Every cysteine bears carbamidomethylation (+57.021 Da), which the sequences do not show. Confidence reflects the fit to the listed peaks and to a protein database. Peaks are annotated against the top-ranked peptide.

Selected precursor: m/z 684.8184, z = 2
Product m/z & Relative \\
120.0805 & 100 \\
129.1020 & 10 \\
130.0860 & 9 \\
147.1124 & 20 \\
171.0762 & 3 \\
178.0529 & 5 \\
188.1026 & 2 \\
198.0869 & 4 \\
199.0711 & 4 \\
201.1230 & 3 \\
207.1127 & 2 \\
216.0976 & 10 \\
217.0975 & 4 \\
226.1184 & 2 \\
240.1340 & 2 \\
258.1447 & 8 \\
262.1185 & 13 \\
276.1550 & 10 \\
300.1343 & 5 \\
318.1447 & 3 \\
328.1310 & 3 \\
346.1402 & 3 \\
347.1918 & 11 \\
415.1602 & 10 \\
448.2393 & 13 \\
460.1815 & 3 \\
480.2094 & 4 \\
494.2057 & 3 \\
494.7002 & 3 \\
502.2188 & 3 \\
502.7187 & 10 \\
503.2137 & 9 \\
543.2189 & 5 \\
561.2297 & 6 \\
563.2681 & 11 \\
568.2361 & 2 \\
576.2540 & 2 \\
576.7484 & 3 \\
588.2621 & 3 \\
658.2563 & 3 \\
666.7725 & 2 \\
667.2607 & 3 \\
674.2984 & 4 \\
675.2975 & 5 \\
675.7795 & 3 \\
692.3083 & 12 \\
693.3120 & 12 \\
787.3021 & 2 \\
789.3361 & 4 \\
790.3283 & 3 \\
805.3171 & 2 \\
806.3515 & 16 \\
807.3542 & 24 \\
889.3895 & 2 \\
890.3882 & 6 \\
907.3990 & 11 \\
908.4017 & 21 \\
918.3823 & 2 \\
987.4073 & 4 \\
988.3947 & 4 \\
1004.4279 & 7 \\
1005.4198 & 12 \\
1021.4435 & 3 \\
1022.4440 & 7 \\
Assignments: 147.1124: y1 +K, 276.1550: y2 +E, 347.1918: y3 +A, 1022.4440: b10, 129.1020: y1-H2O, 130.0860: y1-NH3, 258.1447: y2-H2O, 918.3823: b9-NH3, 1004.4279: b10-H2O, 1005.4198: b10-NH3, 201.1230: a2
Potential peptides: {"DIASEAGQYSAEK": "doubtful"}

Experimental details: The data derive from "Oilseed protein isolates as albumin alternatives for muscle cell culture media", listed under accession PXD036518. Sample conditions: organism: Glycine max; material: soybean protein isolate; extract: alkaline extraction, acid precipitation, soluble at pH 7.2, ultrafiltration 3 kDa. Proteolysis was carried out with trypsin. Tandem mass spectra were obtained on Orbitrap Exploris 480 by means of HCD fragmentation.